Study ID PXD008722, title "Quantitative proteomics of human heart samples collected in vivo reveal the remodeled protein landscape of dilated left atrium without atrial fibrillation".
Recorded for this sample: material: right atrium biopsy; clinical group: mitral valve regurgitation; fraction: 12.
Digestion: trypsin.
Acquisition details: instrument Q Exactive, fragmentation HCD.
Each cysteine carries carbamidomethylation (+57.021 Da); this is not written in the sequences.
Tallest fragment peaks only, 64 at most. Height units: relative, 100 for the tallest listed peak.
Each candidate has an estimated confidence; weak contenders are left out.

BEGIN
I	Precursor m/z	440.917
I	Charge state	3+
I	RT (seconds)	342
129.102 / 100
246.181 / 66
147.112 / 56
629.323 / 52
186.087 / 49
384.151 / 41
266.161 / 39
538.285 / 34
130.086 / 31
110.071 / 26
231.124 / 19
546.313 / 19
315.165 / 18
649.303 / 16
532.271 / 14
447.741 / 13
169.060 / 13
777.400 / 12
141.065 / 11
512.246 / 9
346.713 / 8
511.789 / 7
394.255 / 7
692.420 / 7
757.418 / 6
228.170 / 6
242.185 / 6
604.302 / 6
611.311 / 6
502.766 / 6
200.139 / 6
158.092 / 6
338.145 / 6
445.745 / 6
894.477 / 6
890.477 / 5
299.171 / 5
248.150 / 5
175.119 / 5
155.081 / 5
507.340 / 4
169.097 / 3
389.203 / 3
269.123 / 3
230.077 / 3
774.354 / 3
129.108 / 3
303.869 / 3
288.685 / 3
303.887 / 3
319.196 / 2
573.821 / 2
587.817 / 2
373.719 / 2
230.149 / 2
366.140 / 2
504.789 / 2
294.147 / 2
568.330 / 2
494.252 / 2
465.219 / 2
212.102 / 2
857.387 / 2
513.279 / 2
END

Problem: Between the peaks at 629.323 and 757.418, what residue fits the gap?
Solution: Subtraction gives 128.095, which matches the residue mass of lysine (K) (128.095).

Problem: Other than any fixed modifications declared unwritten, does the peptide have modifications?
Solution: None.

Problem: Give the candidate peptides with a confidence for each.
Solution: ANIKHKPGGGDVK (prob. 0.99)

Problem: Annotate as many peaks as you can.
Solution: imm H at 110.071 | y1-H2O at 129.102 | y1-NH3 at 130.086 | y1 at 147.112 | int PG at 155.081 | a2 at 158.092 | b2-NH3 at 169.060 | b2 at 186.087 | int PGG at 212.102 | y2-H2O at 228.170 | int GGD at 230.077 | int IK at 242.185 | y2 at 246.181 | int KH at 266.161 | int PGGG at 269.123 | b3 at 299.171 | y7++ at 315.165 | b6++ at 346.713 | int PGGGD at 384.151 | int KHK at 394.255 | y9++ at 447.741 | int IKHK at 507.340 | y10++ at 511.789 | y6 at 532.271 | b11++ at 538.285 | b5-H2O at 546.313 | y11++ at 568.330 | b12++ at 587.817 | y7-H2O at 611.311 | y7 at 629.323 | b6 at 692.420 | y8 at 757.418 | y9 at 894.477

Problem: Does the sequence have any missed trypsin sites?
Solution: n = 1; after K4.

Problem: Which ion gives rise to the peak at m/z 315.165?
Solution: m/z 315.165 = y7++; the last 7 residues (PGGGDVK), charge 2+.

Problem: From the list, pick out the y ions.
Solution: y1, y2, y6, y7, y8, y9, y10 and y11.

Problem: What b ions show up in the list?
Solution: b2, b3, b6, b11 and b12.